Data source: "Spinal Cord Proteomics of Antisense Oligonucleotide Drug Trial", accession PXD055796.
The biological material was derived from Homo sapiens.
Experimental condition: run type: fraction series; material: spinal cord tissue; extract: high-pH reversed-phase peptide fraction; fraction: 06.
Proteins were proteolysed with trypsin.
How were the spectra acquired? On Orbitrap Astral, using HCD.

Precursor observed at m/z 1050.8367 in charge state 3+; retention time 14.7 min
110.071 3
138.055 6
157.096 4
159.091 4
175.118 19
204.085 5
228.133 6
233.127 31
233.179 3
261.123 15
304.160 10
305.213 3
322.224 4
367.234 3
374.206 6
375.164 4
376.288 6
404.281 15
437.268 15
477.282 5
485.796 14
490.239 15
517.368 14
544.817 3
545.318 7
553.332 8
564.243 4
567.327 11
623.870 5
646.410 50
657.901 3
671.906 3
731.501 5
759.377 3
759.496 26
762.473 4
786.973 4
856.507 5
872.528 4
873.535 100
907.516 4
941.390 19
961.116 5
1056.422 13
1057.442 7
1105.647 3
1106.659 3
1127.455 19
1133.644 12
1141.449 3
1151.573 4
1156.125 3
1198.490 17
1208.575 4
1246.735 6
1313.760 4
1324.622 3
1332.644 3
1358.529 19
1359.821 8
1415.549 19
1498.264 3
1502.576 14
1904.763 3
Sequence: (tmtpro)-VIEINPYLLGTMSGC(cam)AADC(cam)QYWER, 0.99
PTMs: a TMTpro tag on the N-terminus, carbamidomethylation on C15 and carbamidomethylation on C19
Elemental formula: C132[13C]7H213N33[15N]2O42S3
Calculated monoisotopic mass: 3149.4945 Da
Mass error: -2.0 ppm
Share of listed intensity explained: 74%
Cleavages seen: 18 of 23
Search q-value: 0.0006
Protein: Proteasome subunit beta type-8 (PSMB8, P28062)
Protein positions: 106-129
Precursor neutral mass: 3149.488 Da
Identified fragments: {"immonium W": 159.09, "y1": 175.12, "internal IN": 228.13, "internal PY-CO": 233.13, "internal PY": 261.12, "y2": 304.16, "whole tag": 305.21, "internal PYL": 374.21, "internal NPY": 375.16, "a1": 376.29, "b1": 404.28, "y3": 490.24, "b2": 517.37, "b3": 646.41, "a4": 731.50, "b4": 759.50, "b5-NH3": 856.51, "b5": 873.54, "y6": 941.39, "y7": 1056.42, "y8": 1127.46, "b7": 1133.64, "y9": 1198.49, "b8": 1246.74, "y10": 1358.53, "b9": 1359.82, "y11": 1415.55, "y12": 1502.58, "y16": 1904.76}